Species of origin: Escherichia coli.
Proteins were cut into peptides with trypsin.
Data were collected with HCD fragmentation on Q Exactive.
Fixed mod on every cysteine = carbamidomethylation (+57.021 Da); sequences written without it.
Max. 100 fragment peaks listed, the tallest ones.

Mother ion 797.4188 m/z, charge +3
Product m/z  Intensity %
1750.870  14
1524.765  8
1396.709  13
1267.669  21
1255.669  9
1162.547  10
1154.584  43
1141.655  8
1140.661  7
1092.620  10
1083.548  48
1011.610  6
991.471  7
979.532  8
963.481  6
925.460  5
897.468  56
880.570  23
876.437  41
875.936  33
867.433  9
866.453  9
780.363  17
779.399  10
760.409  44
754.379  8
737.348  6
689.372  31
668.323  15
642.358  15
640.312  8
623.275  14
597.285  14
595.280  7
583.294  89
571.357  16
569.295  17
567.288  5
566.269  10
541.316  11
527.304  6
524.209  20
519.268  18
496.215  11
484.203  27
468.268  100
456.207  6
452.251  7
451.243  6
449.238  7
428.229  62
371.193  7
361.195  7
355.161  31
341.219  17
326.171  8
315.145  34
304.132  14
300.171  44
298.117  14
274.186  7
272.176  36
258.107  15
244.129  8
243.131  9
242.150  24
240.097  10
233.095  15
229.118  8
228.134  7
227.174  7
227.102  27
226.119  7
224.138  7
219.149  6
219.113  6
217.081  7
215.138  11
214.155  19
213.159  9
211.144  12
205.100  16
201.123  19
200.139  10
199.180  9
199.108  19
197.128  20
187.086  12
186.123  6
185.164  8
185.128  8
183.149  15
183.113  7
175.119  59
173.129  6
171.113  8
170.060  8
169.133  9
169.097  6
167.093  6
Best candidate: IWQLVPEQELAWHAGISAWR (99%)
Precursor error: +0.6 ppm
Explained intensity: 44%
Cleavages seen: 15 of 19
From protein: N-acetylmuramoyl-L-alanine amidase AmiD (amiD, P75820)
Order not shown by the fragments: I1-W2, P6-E7, G15-I16, S17-A18
Assignments: 175.12 y1 +R, 361.20 y2 +W, 519.27 y4 +SA, 689.37 y6 +GI, 760.41 y7 +A, 897.47 y8 +H, 449.24 y8++, 1083.55 y9 +W, 1154.58 y10 +A, 1267.67 y11 +L, 1396.71 y12 +E, 1524.77 y13 +Q, 1750.87 y15 +PE, 875.94 y15++, 300.17 b2 +IW, 428.23 b3 +Q, 541.32 b4 +L, 754.38 y13-NH3++, 272.18 a2, 242.15 internal-AGI, 326.17 internal-VPE, 341.22 internal-QLV, 355.16 internal-PEQ, 371.19 internal-QEL, 484.20 internal-PEQE, 597.29 internal-PEQEL, 668.32 internal-PEQELA, 876.44 y15++ M+1